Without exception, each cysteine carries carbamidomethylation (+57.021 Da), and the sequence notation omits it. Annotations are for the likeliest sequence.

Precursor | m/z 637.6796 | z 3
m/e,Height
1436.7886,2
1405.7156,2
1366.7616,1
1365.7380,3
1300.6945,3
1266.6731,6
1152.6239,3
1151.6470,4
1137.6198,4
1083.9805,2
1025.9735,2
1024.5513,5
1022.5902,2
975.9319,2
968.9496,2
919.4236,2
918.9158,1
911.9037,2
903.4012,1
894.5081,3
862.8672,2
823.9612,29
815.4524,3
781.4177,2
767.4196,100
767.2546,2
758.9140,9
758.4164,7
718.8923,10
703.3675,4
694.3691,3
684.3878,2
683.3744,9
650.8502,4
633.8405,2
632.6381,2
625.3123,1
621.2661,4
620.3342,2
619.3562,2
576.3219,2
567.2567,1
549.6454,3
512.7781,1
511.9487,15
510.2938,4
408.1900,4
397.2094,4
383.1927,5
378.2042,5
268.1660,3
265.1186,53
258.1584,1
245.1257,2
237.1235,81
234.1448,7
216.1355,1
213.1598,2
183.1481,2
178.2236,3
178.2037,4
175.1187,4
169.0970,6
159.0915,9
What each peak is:
y13^2	767.4196
a2	237.1235
b2	265.1186
y14^2	823.9612
y13^3	511.9487
y12^2	718.8923
y13-17^2	758.9140
y11^2	683.3744
y2	234.1448
y13-18^2	758.4164
int. PA	169.0970
y10	1266.6731
b3	378.2042
int. PAVD	383.1927
y4	510.2938
y9	1151.6470
y3	397.2094
int. PAV	268.1660
y14-17^2	815.4524
y11	1365.7380
y14^3	549.6454
y7	894.5081
y10^2	633.8405
y6	781.4177
y12	1436.7886
y9^2	576.3219
y2-18	216.1355
Peptide call: TYLPAVDEKLRDLYSK
P(correct): 99%
Modified residues: none
Chemical formula: C87H139N21O27
Explained intensity: 79%
Cleavages seen: 11 of 15
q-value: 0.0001
Precursor neutral mass: 1910.017 Da
Residues the ladder does not order: T1-Y2, E8-K9, R11-D12, S15-K16

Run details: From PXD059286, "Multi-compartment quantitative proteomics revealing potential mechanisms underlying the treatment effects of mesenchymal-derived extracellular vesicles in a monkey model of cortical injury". In terms of species, the sample is from Macaca mulatta. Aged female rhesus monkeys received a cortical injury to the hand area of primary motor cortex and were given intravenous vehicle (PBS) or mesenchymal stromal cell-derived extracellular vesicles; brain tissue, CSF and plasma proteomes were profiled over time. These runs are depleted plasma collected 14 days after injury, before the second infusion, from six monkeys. Experimental condition: material: depleted plasma; health: cortical injury of primary motor cortex; time: 14 days after injury (before second infusion). The digest was prepared with trypsin. MS2 spectra: HCD, acquired on Orbitrap Fusion Lumos.